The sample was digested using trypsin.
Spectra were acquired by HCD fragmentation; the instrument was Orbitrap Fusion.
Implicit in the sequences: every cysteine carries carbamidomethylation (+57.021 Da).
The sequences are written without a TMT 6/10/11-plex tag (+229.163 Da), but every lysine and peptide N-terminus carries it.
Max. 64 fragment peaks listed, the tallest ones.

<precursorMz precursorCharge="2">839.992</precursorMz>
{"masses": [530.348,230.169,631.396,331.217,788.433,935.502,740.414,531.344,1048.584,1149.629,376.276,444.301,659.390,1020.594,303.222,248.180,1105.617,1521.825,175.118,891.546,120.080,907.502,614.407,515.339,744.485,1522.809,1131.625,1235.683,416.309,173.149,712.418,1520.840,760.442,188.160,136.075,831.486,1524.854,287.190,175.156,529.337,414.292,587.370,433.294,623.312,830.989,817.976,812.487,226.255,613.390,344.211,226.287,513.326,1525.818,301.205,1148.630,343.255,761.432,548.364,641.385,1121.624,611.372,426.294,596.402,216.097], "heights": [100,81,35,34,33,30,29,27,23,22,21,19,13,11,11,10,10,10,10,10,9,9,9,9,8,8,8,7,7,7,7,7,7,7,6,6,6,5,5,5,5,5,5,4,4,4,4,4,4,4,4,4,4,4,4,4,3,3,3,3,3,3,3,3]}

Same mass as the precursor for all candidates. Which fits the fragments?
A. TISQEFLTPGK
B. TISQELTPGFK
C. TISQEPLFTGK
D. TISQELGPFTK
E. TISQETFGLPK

Candidate A. The b and y ions that match come to 15 for A, 10 for B, 11 for C, 10 for D and 10 for E.

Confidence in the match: 99%
Peak assignments:
| m/z | ion |
|---|---|
| 376.276 | y1 |
| 433.294 | y2 |
| 530.348 | y3 |
| 631.396 | y4 |
| 744.485 | y5 |
| 891.546 | y6 |
| 1020.594 | y7 |
| 1235.683 | y9 |
| 331.217 | b1 |
| 444.301 | b2 |
| 659.390 | b4 |
| 788.433 | b5 |
| 935.502 | b6 |
| 1048.584 | b7 |
| 1149.629 | b8 |
| 613.390 | y4-H2O |
| 426.294 | b2-H2O |
| 513.326 | b3-H2O |
| 641.385 | b4-H2O |
| 1131.625 | b8-H2O |
| 303.222 | a1 |
| 416.309 | a2 |
| 760.442 | a5 |
| 907.502 | a6 |
| 830.989 | precursor-H2O(2+) |
| 216.097 | int SQ |
| 120.080 | imm F |
| 230.169 | intact tag |
| 831.486 | precursor-H2O(2+) 13C |